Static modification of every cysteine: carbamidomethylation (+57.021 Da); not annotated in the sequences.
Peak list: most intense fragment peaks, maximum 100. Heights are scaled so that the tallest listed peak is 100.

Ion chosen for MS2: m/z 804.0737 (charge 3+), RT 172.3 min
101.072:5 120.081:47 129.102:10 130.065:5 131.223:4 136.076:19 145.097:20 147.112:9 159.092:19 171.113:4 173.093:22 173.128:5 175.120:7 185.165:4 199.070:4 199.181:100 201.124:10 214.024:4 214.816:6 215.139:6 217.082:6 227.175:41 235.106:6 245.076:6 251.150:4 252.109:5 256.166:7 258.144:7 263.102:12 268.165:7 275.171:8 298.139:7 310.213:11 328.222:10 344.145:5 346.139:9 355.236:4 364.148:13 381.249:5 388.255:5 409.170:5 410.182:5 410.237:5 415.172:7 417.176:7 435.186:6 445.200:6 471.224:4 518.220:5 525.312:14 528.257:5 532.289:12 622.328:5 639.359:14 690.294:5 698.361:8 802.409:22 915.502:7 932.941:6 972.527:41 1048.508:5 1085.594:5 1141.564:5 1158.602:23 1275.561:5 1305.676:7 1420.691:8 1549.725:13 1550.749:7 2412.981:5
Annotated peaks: 147.112 -> y1; 275.171 -> y2; 388.255 -> y3; 525.312 -> y4; 639.359 -> y5; 802.409 -> y6; 915.502 -> y7; 972.527 -> y8; 1158.602 -> y9; 1305.676 -> y10; 1420.691 -> y11; 1549.725 -> y12; 932.941 -> y15 2+; 227.175 -> b2; 328.222 -> b3; 129.102 -> y1-H2O; 258.144 -> y2-NH3; 622.328 -> y5-NH3; 1141.564 -> y9-NH3; 310.213 -> b3-H2O; 381.249 -> b4-H2O; 199.181 -> a2; 145.097 -> internal TA-CO; 171.113 -> internal GL; 173.093 -> internal TA; 173.128 -> internal TV-CO; 199.070 -> internal DT-H2O; 201.124 -> internal TV; 215.139 -> internal IT; 217.082 -> internal DT; 235.106 -> internal FD-CO; 245.076 -> internal ED; 251.150 -> internal HI; 252.109 -> internal NH; 263.102 -> internal FD; 344.145 -> internal VED; 346.139 -> internal FDT-H2O; 364.148 -> internal FDT; 415.172 -> internal YNH; 435.186 -> internal TAFD; 528.257 -> internal LYNH; 101.072 -> imm(Q); 120.081 -> imm(F); 136.076 -> imm(Y); 159.092 -> imm(W)
Suggested sequence: LITAFDTVEDFWGLYNHIQK 0.99
Mods: none
Intensity explained: 81%
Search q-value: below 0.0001
Measured neutral mass: 2409.199 Da
Residues whose order the peaks leave open: A4-F5, D6-V8

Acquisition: The analysed material came from Dreissena rostriformis bugensis. The sample: material: digestive gland. Protease for the digest: trypsin. Acquired on Q Exactive HF-X.